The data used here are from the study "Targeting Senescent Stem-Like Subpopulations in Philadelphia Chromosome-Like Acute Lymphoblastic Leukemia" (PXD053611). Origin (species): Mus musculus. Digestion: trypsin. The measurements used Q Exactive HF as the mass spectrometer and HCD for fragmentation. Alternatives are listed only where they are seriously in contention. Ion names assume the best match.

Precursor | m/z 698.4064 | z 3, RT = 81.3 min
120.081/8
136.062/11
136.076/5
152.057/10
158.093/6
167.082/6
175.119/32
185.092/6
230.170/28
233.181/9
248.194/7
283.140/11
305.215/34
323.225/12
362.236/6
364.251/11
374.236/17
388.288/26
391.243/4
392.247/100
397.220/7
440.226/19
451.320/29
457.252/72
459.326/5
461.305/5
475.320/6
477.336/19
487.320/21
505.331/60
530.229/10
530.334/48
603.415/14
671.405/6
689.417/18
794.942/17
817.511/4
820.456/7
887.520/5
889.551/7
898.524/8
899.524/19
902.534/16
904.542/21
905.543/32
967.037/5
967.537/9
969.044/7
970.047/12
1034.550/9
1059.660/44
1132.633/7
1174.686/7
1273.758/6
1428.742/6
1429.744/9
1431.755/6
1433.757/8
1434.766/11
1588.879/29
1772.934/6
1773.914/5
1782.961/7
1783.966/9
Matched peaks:
mz,ion
175.12,y1
457.25,y4
889.55,y5
1059.66,y7
530.33,y7^2+
1174.69,y8
1273.76,y9
1588.88,y12
794.94,y12^2+
392.25,b1
505.33,b2
689.42,b4
820.46,b5
1034.55,b7
158.09,y1-NH3
440.23,y4-NH3
487.32,b2-H2O
671.41,b4-H2O
364.25,a1
477.34,a2
167.08,internal PS-H2O
185.09,internal PS
283.14,internal PGQ
530.23,internal PSMVD
603.42,internal GLK(tmtpro)
305.22,intact tag
Top hit: (tmtpro)-SIPSMVDGLK(tmtpro)PGQR
Conf.: 99%
Close rivals: none
Modified residues: a TMTpro tag on the N-terminus and a TMTpro tag on K10; Chemical formula: C79[13C]14H159N21[15N]4O26S; Theoretical neutral mass: 2092.1960 Da; Error: +0.7 ppm; Explained intensity: 60%; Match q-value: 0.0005; Taxon: Mus musculus; Observed mass: 2092.197 Da